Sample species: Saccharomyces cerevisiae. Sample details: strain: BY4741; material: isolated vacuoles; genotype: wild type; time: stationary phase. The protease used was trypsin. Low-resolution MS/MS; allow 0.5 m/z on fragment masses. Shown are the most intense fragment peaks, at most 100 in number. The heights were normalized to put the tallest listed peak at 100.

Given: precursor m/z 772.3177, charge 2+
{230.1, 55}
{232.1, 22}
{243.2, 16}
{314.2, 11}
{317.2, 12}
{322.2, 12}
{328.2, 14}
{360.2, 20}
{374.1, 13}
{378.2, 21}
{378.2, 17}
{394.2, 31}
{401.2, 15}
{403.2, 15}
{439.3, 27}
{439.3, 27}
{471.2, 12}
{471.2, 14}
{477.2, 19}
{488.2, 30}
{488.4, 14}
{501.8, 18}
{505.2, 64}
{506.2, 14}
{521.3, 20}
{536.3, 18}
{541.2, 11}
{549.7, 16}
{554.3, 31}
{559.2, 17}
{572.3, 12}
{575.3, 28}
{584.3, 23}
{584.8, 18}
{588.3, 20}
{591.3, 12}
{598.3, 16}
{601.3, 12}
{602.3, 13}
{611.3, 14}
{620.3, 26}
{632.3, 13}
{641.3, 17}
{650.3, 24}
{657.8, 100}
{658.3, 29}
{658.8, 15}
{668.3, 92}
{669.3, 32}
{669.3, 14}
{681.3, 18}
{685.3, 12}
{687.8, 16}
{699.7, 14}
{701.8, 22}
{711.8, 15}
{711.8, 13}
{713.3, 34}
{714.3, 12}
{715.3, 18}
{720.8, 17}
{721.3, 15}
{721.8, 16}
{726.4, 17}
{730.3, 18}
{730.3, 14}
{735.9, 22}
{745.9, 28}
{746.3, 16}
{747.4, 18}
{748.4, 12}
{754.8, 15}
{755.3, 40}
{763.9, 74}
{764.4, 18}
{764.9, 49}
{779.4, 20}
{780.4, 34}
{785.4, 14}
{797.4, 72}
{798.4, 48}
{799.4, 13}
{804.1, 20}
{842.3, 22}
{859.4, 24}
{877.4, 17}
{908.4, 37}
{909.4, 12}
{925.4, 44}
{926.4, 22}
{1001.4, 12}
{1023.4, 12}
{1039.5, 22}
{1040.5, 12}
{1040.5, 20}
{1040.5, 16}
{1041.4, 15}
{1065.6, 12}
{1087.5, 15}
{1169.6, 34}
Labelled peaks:
230.1  b2
360.2  b3-NH3
439.3  y3
477.2  a4
488.2  b4-NH3
505.2  b4
506.2  b4 M+1
536.3  y4-H2O
554.3  y4
584.3  y10 2+
591.3  a5
601.3  b5-H2O
602.3  b5-NH3
611.3  y5
650.3  y6-H2O
657.8  y11 2+
668.3  y6
669.3  y6 M+1
730.3  b6-NH3
747.4  b6
779.4  y7-H2O
780.4  y7-NH3
797.4  y7
859.4  b7-NH3
908.4  y8-NH3
909.4  y8-NH3 M+1
925.4  y8
926.4  y8 M+1
1039.5  y9
1040.5  y9 M+1
1087.5  b10-H2O
Likeliest peptide: DNFQNQEGGDYEK, very strong
PTMs: none
Calculated monoisotopic mass: 1542.6223 Da
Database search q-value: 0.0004
Species: Saccharomyces cerevisiae
Cleavage: one end was not made by the enzyme
Order not fixed by the main ion series: D1-N2, Y11-K13